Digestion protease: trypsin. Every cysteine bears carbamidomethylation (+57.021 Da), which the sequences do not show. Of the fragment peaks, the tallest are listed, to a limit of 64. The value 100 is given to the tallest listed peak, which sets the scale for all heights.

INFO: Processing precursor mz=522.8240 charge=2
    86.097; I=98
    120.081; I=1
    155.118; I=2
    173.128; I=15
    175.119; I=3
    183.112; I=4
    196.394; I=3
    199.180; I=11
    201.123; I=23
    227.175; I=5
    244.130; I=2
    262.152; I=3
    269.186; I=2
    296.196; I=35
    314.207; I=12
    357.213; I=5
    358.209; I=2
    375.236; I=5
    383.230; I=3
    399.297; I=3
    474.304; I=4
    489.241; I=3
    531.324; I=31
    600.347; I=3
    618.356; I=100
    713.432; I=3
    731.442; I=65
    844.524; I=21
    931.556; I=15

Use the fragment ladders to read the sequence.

The precursor's neutral mass is 1043.633 Da, given m/z 522.8240 and charge 2+.

In the y series, reading runs from the C-terminus and begins at water plus a proton (19.018):
y1 175.119: +156.101 = R
y2 262.152: +87.033 = S
y3 375.236: +113.084 = L/I
y4 474.304: +99.068 = V
y5 531.324: +57.020 = G
y6 618.356: +87.032 = S
y7 731.442: +113.086 = L/I
y8 844.524: +113.082 = L/I
y9 931.556: +87.032 = S
Last y ion to MH+: 113.08 = L/I

The b ions, taken from the N-terminus, build up from a proton (1.007):
b2 201.123: +200.116 = perhaps L/I + S, or T + V (order unknown)
b3 314.207: +113.084 = L/I

The peptide comes out as LSILSGVISR, calculated mass 1043.634 Da. Note that the steps do not separate L from I.

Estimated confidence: 99%
Peaks accounted for: y_1 (175.119), y_2 (262.152), y_3 (375.236), y_4 (474.304), y_5 (531.324), y_6 (618.356), y_7 (731.442), y_8 (844.524), y_9 (931.556), b_2 (201.123), b_3 (314.207), y_3-17 (358.209), y_6-18 (600.347), y_7-18 (713.432), b_2-18 (183.112), b_3-18 (296.196), a_2 (173.128), internal IL-28 (199.180), internal IL (227.175), internal SGV (244.130), internal LSGV (357.213), immonium L/I (86.097)